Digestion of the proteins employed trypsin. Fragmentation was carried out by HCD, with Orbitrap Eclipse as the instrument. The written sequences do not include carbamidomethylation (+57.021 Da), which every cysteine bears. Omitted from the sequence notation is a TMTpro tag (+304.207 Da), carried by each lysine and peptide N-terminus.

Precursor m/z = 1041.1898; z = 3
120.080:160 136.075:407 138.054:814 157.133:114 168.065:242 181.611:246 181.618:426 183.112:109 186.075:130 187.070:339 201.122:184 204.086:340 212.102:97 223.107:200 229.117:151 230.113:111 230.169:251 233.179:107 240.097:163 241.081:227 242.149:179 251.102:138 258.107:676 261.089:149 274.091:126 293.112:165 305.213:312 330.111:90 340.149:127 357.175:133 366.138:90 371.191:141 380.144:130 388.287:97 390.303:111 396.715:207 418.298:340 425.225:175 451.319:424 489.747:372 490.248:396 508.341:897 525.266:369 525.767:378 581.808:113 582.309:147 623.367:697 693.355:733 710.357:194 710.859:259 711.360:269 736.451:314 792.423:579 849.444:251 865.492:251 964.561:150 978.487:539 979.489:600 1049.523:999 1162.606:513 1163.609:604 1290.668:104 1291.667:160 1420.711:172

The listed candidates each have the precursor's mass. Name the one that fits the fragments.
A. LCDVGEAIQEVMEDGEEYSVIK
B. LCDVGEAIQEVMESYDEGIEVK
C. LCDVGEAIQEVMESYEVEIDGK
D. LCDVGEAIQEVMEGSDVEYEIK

Option C, LCDVGEAIQEVMESYEVEIDGK. The number of matched b and y ions is 9 for A, 9 for B, 14 for C and 9 for D.

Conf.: almost certain
Fragment ions: b7 (1049.523), y2 (508.341), b3 (693.355), y3 (623.367), GEA internal (258.107), b8 isotope (1163.609), b6 isotope (979.489), b4 (792.423), b6 (978.487), b8 (1162.606), y1 (451.319), immonium Y (136.075), b1 (418.298), y4 (736.451), cleaved tag (305.213), b5 (849.444), y5 (865.492), GEA-H2O internal (240.097), b9 isotope (1291.667), y6 (964.561), IQE internal (371.191), QEV internal (357.175), ESY internal (380.144), a1 (390.303), b9 (1290.668)